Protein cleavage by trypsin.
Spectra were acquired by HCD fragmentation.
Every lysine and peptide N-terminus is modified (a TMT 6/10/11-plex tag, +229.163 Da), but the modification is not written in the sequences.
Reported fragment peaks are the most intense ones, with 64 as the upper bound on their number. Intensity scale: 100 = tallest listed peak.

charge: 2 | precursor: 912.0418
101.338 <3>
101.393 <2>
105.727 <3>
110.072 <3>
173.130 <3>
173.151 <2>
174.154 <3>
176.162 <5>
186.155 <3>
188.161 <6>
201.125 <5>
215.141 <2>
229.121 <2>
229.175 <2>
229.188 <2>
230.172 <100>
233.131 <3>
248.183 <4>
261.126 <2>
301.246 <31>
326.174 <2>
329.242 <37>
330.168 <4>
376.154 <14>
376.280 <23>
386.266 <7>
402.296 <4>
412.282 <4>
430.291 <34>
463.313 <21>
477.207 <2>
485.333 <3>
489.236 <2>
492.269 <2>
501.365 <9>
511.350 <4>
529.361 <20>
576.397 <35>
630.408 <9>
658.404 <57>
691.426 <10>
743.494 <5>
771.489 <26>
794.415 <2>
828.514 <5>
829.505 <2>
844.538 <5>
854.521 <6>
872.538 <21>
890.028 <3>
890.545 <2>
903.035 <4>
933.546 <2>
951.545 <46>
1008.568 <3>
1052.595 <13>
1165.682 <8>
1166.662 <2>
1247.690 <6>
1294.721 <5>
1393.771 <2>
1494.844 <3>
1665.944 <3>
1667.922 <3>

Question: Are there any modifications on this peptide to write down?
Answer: No reportable modification.

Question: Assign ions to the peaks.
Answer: y1 = 376.280 | y2 = 463.313 | y3 = 576.397 | y4 = 691.426 | y6 = 951.545 | y7 = 1052.595 | y8 = 1165.682 | y9 = 1294.721 | y11 = 1494.844 | b1 = 329.242 | b2 = 430.291 | b3 = 529.361 | b4 = 658.404 | b5 = 771.489 | b6 = 872.538 | b9 = 1247.690 | b2-H2O = 412.282 | b3-H2O = 511.350 | b6-H2O = 854.521 | a1 = 301.246 | a2 = 402.296 | a3 = 501.365 | a4 = 630.408 | a5 = 743.494 | a6 = 844.538 | parent-H2O 2+ = 903.035 | internal TV-CO = 173.130 | internal TV = 201.125 | internal LT = 215.141 | internal VE = 229.121 | internal PY-CO = 233.131 | internal PY = 261.126 | internal TVE = 330.168 | internal PYD = 376.154 | internal TPYD = 477.207 | internal PYDL = 489.236 | whole tag = 230.172

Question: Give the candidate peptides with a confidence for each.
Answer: VTVELTPYDLSK [high]

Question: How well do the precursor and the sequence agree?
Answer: The error is +10.8 ppm, given a calculated m/z of 912.0320.

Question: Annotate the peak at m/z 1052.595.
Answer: Identity of m/z 1052.595: y7 - the last 7 residues (TPYDLSK), charge 1+.

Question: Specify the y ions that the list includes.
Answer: y1, y2, y3, y4, y6, y7, y8, y9 and y11.

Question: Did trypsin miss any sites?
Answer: No.